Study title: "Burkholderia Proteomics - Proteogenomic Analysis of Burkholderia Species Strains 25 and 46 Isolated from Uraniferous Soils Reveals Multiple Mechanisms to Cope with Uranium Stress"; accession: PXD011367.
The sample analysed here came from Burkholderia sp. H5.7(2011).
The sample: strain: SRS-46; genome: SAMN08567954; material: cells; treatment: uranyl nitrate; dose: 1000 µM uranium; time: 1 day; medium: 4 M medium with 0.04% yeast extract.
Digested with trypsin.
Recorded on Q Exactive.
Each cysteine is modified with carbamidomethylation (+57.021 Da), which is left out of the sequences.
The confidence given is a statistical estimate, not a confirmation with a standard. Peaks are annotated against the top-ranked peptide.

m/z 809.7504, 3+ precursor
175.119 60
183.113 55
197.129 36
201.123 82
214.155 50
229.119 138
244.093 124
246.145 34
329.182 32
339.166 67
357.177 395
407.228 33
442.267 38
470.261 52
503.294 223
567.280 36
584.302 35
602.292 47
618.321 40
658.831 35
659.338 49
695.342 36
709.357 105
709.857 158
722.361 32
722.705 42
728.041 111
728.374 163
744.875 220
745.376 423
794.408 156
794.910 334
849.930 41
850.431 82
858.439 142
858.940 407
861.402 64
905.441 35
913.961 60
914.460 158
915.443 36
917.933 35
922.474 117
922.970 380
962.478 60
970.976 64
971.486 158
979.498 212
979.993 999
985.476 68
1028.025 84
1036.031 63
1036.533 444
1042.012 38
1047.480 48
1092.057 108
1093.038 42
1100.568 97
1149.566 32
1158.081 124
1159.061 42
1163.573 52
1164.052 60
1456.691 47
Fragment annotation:
b(3)+ 357.177
y(4)+ 503.294
y(13)++ 744.875
y(17)++ 979.498
y(12)++ M+1 709.857
y(14)++ 794.408
y(15)++ 858.439
b(2)+ 229.119
y(16)++ 922.474
y(12)++ 709.357
y(15)-NH3++ M+1 850.431
a(2)+ 201.123
b(3)-H2O+ 339.166
y(17)-NH3++ 970.976
y(7)+ 861.402
y(18)++ 1036.031
y(1)+ 175.119
y(16)-NH3++ 913.961
b(4)+ 470.261
y(11)++ M+1 659.338
y(9)+ 1047.480
y(10)++ 602.292
y(15)-NH3++ 849.930
y(5)+ 618.321
a(4)+ 442.267
b(5)-NH3+ 567.280
b(6)-NH3+ 695.342
b(5)+ 584.302
y(11)++ 658.831
a(3)+ 329.182
Likeliest peptide: LDQLNQQVATLRGENEDLTNR
Certainty: medium, 65%
Could also be: IDQLNQQVATLRGENEDLTNR, very low, 30%
The sequence fits with Ile and with Leu.